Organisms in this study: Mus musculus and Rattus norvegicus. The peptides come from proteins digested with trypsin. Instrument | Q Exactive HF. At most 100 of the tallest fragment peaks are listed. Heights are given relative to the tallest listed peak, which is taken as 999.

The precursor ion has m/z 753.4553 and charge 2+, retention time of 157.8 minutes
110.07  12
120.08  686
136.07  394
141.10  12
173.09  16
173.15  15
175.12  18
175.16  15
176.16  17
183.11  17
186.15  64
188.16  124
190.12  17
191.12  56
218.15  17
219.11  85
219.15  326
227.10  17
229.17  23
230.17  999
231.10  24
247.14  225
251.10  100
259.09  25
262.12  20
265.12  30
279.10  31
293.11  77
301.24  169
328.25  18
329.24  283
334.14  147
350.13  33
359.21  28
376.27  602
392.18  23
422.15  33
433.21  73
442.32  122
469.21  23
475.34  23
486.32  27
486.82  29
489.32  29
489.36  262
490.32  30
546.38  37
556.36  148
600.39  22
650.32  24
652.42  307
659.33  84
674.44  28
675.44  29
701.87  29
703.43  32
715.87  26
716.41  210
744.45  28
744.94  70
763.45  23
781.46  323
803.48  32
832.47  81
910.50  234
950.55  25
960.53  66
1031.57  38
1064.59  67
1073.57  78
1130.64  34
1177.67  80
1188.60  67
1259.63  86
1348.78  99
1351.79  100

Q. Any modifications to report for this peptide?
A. Yes. Present: a TMT 6/10/11-plex tag on the N-terminus and a TMT 6/10/11-plex tag on K9.

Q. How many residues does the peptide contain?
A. Length: 9 residues.

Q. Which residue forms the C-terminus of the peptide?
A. Lysine (K).

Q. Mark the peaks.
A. 376.27 (y1 +K(+229.16)); 475.34 (y2 +V); 546.38 (y3 +A); 674.44 (y4 +Q); 803.48 (y5 +E); 950.55 (y6 +F); 1064.59 (y7 +N); 1177.67 (y8 +L); 329.24 (b1 +(+229.16)-V); 442.32 (b2 +L); 556.36 (b3 +N); 703.43 (b4 +F); 832.47 (b5 +E); 960.53 (b6 +Q); 1031.57 (b7 +A); 1130.64 (b8 +V); 301.24 (a1); 675.44 (a4); 744.45 (precursor-H2O^2); 744.94 (precursor-NH3^2); 120.08 (Imm-F); 230.17 (tag ion)

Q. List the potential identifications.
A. (+229.16)-VLNFEQAVK(+229.16) (0.99)

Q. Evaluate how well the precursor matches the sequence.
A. We calculate m/z 753.4582, so the error is -3.9 ppm.

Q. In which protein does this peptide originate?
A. N-alpha-acetyltransferase 35, NatC auxiliary subunit (Naa35, Q6DKG0, Rattus norvegicus), residues 83 to 91 (other genes whose proteins hold it: 1).

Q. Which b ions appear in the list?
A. b1, b2, b3, b4, b5, b6, b7 and b8.